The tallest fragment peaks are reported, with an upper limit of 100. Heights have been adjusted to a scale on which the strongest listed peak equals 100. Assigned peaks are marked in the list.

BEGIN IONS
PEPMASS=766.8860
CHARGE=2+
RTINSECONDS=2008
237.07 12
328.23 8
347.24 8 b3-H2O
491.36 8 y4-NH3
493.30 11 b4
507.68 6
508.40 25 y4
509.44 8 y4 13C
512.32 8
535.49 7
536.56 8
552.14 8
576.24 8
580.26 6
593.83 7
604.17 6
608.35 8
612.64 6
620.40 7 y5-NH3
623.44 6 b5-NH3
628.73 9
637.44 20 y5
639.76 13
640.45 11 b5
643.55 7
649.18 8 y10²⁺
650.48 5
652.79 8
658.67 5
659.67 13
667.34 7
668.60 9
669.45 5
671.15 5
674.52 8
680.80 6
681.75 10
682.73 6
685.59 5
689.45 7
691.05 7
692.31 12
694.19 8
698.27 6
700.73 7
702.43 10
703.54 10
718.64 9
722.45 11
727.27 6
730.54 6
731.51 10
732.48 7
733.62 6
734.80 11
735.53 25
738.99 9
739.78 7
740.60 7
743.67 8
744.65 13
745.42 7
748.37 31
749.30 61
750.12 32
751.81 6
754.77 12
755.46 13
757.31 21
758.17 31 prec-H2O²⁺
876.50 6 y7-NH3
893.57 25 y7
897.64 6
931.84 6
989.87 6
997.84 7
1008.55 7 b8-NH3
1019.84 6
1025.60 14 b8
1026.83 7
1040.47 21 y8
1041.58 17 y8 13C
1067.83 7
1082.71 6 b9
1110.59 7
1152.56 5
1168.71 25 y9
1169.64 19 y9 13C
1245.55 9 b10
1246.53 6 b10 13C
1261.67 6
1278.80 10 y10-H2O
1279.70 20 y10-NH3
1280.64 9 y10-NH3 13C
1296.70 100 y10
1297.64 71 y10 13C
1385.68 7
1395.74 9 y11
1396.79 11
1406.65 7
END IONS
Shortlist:
#1 HVQQFQQEGYLR, 99%
Precursor error: +2.8 ppm | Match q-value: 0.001 | Precursor neutral mass: 1531.757 Da

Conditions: Metaproteogenomics of a high-CO2 cold-water geyser groundwater community enriched in Gracilibacteria, sampled over a 12-day time series. Groundwater was sequentially filtered onto 0.2-µm and 0.1-µm filters; metaproteomes were measured for a time series of 0.2-µm filters, pooled size fractions and a bulk 0.1-µm filter to infer Gracilibacteria lifestyle from expressed proteins. Sample conditions: organism: groundwater microbial community; material: filtered groundwater biomass; setting: high-CO2 cold-water geyser groundwater; extract: SDS protein extract, in-gel tryptic digest. Proteins were subjected to digestion with trypsin. Instrument used: LTQ Orbitrap Elite. Fragmentation used: CID. MS2 resolution: low (0.5 m/z tolerance).